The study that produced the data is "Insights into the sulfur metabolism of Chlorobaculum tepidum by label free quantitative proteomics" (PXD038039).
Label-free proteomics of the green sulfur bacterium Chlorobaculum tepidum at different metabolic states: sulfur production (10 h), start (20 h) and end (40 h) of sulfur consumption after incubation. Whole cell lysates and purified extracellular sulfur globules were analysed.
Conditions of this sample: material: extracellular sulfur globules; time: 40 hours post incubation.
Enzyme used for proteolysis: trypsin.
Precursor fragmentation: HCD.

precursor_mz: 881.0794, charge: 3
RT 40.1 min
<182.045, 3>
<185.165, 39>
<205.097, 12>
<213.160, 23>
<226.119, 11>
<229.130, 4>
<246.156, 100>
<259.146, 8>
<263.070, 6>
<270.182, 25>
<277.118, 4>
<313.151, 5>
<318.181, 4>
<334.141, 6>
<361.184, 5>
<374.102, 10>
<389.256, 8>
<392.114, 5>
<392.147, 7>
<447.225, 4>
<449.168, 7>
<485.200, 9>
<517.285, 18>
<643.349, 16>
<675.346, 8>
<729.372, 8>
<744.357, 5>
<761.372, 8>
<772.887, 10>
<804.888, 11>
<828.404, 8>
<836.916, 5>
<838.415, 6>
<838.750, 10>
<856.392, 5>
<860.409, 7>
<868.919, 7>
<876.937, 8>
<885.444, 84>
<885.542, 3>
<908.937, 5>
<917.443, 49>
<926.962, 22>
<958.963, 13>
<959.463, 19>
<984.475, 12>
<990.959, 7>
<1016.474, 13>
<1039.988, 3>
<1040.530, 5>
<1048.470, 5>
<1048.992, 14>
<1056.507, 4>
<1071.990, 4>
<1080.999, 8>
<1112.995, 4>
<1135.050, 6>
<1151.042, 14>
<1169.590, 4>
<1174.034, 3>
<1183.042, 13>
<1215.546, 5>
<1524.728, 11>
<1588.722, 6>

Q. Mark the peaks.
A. 246.16 [y(2)], 361.18 [y(3)], 517.29 [y(4)], 259.15 [y(4)++], 675.35 [y(12)++], 761.37 [y(14)++], 804.89 [y(15)++], 868.92 [y(16)++], 917.44 [y(17)++], 990.96 [y(18)++], 1048.47 [y(19)++], 1113.00 [y(20)++], 213.16 [b(2)], 270.18 [b(3)], 229.13 [y(2)-NH3], 643.35 [y(12)-CH4SO++], 729.37 [y(14)-CH4SO++], 772.89 [y(15)-CH4SO++], 836.92 [y(16)-CH4SO++], 860.41 [y(16)-NH3++], 885.44 [y(17)-CH4SO++], 908.94 [y(17)-NH3++], 958.96 [y(18)-CH4SO++], 1016.47 [y(19)-CH4SO++], 1081.00 [y(20)-CH4SO++], 744.36 [b(7)-CH4SO], 1056.51 [b(10)-CH4SO], 1588.72 [b(15)-NH3], 185.17 [a(2)], 205.10 [int. GF], 226.12 [int. PQ], 263.07 [int. DM(ox)], 277.12 [int. FE], 313.15 [int. PQS], 318.18 [int. LGF], 334.14 [int. GFE], 374.10 [int. EDM(ox)-H2O], 392.11 [int. EDM(ox)], 392.15 [int. FED], 447.23 [int. LGFE], 449.17 [int. GFED], 485.20 [int. PQSGD], 959.46 [y(18)-CH4SO++ M+1]

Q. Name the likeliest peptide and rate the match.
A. VLGFEDM(ox)PQSGDVLTVM(ox)ASDRDAR
Match confidence: very strong

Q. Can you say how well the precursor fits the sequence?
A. Error +0.2 ppm vs. calculated m/z 881.0793.

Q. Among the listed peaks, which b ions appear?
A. b2 and b3.